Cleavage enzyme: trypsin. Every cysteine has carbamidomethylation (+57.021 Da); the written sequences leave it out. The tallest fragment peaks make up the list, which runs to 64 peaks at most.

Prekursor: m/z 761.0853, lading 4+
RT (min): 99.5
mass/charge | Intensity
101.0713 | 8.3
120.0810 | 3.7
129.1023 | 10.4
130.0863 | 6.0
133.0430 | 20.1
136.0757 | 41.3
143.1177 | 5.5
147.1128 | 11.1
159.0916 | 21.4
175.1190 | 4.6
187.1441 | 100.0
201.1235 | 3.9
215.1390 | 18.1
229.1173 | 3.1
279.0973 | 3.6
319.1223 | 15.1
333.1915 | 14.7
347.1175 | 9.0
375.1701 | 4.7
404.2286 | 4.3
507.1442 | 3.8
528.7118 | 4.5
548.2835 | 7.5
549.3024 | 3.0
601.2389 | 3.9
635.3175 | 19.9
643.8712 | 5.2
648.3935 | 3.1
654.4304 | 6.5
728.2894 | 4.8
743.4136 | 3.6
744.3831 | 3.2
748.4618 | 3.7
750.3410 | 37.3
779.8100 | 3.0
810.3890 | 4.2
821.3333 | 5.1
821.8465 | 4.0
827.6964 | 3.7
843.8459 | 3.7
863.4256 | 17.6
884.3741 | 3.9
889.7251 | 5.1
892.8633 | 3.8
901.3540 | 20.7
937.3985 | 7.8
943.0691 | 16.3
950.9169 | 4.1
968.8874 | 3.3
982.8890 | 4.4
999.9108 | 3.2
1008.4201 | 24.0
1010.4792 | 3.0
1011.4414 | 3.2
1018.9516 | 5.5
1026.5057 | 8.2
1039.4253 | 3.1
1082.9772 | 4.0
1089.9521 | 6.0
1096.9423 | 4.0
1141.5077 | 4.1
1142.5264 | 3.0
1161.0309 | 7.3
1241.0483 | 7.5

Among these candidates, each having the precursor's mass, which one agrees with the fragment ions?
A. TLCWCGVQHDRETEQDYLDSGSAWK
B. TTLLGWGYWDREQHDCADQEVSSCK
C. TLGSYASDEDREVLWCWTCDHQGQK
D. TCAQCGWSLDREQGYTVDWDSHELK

Candidate A: TLCWCGVQHDRETEQDYLDSGSAWK. b and y ion matches: 20 for A, 1 for B, 4 for C and 1 for D.

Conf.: 99%
Fragment ions: 101.0713 -> imm(Q); 129.1023 -> y(1)-H2O; 130.0863 -> y(1)-NH3; 133.0430 -> imm(C(cam)); 136.0757 -> imm(Y); 147.1128 -> y(1); 159.0916 -> imm(W); 187.1441 -> a(2); 201.1235 -> int LD-CO; 215.1390 -> b(2); 229.1173 -> int LD; 279.0973 -> int DY; 319.1223 -> int CW-CO; 333.1915 -> y(2); 347.1175 -> int CW; 375.1701 -> b(3); 404.2286 -> y(3); 507.1442 -> int CWC; 548.2835 -> y(5); 635.3175 -> y(6); 750.3410 -> y(7); 827.6964 -> y(21) 3+; 863.4256 -> y(8); 889.7251 -> y(22) 3+; 943.0691 -> y(23) 3+; 950.9169 -> b(15) 2+; 999.9108 -> b(16)-NH3 2+; 1008.4201 -> b(16) 2+; 1018.9516 -> y(17) 2+; 1082.9772 -> y(18) 2+; 1089.9521 -> b(17) 2+; 1141.5077 -> y(10); 1161.0309 -> y(20) 2+; 1241.0483 -> y(21) 2+